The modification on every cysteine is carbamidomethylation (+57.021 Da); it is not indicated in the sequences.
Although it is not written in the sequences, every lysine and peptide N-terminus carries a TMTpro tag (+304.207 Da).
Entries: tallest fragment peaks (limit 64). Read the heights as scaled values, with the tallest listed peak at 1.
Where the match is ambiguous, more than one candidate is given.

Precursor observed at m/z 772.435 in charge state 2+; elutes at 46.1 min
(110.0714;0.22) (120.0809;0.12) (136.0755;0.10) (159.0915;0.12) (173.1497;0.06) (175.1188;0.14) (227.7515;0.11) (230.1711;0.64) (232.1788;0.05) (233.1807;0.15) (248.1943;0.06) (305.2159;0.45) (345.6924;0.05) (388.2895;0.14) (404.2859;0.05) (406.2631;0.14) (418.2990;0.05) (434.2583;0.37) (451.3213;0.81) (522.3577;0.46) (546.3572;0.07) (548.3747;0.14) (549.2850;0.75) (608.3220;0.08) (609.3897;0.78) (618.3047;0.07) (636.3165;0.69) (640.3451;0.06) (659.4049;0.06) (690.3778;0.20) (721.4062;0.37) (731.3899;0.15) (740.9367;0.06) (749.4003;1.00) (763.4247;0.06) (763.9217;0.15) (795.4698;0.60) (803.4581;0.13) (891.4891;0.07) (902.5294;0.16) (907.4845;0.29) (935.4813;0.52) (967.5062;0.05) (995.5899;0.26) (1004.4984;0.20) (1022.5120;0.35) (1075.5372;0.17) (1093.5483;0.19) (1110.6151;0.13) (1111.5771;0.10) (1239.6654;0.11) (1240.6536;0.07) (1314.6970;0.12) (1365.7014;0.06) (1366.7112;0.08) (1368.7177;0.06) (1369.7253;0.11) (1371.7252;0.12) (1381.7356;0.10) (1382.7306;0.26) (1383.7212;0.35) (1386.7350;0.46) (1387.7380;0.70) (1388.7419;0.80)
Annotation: 159.0915 immonium W | 305.2159 whole tag | 406.2631 a1 | 434.2583 b1 | 451.3213 y1 | 522.3577 y2 | 549.2850 b2 | 608.3220 a3 | 609.3897 y3 | 618.3047 b3-H2O | 636.3165 b3 | 721.4062 a4 | 731.3899 b4-H2O | 749.4003 b4 | 763.4247 p-H2O^2 | 763.9217 p-NH3^2 | 795.4698 y4 | 907.4845 a5 | 935.4813 b5 | 995.5899 y6 | 1004.4984 b6-H2O | 1022.5120 b6 | 1075.5372 b7-H2O | 1093.5483 b7 | 1110.6151 y7
First choice: EDSLWSAK
Probability correct: 99%
Alternative assignments: none
PTMs: only the fixed ones
Explained intensity: 59%
Protein's organism: Homo sapiens

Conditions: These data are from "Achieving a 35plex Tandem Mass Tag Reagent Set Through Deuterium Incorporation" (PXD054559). The sample material stems from Homo sapiens. The sample: material: cells. The digest was prepared with trypsin. MS2 fragmentation method: HCD.